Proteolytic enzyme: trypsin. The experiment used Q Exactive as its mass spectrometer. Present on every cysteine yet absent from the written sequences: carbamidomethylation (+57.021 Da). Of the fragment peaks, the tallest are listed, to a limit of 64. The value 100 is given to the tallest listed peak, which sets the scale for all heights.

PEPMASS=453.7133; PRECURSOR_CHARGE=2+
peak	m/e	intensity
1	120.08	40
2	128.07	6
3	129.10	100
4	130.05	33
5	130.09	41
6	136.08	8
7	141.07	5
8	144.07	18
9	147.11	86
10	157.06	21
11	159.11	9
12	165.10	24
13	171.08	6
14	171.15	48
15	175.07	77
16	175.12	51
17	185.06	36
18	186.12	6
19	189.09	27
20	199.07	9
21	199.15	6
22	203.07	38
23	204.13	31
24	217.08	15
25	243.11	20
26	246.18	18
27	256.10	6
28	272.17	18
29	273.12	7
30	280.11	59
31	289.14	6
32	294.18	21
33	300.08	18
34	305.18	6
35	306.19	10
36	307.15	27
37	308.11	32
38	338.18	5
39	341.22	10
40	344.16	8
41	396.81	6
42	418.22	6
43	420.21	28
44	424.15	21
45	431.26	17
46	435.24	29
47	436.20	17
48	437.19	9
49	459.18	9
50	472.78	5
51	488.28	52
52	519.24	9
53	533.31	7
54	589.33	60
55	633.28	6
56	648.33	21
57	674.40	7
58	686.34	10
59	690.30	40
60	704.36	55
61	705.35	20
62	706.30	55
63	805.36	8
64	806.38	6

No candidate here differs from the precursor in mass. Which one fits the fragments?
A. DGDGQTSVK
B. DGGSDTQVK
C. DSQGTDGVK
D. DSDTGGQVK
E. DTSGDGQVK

D, peptide DSDTGGQVK.

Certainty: high, 99%
Interpreted peaks: 129.10 -> y1-H2O; 130.09 -> y1-NH3; 147.11 -> y1; 175.07 -> a2; 185.06 -> b2-H2O; 203.07 -> b2; 243.11 -> int. GGQ; 246.18 -> y2; 300.08 -> b3-H2O; 344.16 -> int. TGGQ; 431.26 -> y4; 488.28 -> y5; 589.33 -> y6; 704.36 -> y7